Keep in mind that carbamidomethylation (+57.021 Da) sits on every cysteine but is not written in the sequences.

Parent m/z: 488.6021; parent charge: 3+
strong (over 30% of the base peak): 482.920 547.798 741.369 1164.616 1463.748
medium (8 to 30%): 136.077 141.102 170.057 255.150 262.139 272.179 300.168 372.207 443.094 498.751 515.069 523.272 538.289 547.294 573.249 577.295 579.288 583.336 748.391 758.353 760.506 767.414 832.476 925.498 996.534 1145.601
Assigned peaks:
y2 +DK: 262.139
y6: 767.414
y8 +GT: 925.498
y9 +A: 996.534
y10^2 +P: 547.294
y11 +A: 1164.616
b2 +WI: 300.168
y10-H2O^2: 538.289
a2: 272.179
precursor-NH3^3: 482.920
imm(Y): 136.077
Likeliest peptide: WIAPAGTYTIKDK
Confidence: fairly confident
Modifications: none
Formula: C69H106N16O19
Monoisotopic mass: 1462.7820 Da
Precursor mass error: +1.7 ppm
Share of listed intensity explained: 44%
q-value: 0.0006
Organism: Fasciola hepatica

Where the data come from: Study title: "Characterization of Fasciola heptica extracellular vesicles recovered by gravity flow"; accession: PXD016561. The sample was sourced from Fasciola hepatica. The sample: material: extracellular vesicles from excretory-secretory products; time: adult stage, 5 h culture; extract: gravity flow dialysis isolation. Digestion enzyme: trypsin.